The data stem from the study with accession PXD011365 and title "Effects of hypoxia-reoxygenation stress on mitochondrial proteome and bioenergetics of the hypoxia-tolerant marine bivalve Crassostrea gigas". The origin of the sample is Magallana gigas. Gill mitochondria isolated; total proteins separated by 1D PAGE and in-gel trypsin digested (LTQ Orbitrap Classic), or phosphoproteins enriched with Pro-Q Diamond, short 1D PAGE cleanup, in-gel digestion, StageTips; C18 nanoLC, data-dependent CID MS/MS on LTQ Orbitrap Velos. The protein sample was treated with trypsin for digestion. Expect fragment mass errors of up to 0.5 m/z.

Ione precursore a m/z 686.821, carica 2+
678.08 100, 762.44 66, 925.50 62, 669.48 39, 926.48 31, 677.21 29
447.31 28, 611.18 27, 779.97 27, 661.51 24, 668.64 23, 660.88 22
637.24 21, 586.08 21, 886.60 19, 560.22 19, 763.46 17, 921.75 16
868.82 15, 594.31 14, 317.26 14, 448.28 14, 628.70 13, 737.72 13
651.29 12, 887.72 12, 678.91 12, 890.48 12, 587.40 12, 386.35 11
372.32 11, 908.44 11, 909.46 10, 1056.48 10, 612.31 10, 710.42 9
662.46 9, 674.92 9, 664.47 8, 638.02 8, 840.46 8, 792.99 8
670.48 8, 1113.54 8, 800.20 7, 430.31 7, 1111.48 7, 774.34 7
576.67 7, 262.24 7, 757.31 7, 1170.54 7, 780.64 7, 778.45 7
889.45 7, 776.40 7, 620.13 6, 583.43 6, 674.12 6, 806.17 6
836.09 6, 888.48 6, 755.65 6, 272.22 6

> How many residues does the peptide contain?
12 residues.

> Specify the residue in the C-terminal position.
Arginine, written R.

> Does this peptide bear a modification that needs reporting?
None to report.

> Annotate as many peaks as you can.
y2 +SR 262.24
y4 +NA 447.31
y5 +L 560.22
y6 +T 661.51
y7 +T 762.44
y8 +Y 925.50
y9 +M 1056.48
y10^2 +N 586.08
b3 +MAN 317.26
b5 +MY 611.18
b10 1111.48
b5-17 594.31
a5 583.43
b8-18 or y8-17 908.44
parent-18^2 678.08
b5 iso1 612.31
y6 iso1 662.46
y7 iso1 763.46

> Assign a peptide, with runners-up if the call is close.
MANMYTTLNASR [almost certain]

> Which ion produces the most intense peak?
That's parent-18^2 at m/z 678.08, in other words the whole peptide after loss of water.

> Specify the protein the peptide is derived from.
Isovaleryl-CoA dehydrogenase, mitochondrial (CGI_10020389, K1R8B2), residues 374 to 385; it is shared, with other genes numbering 4.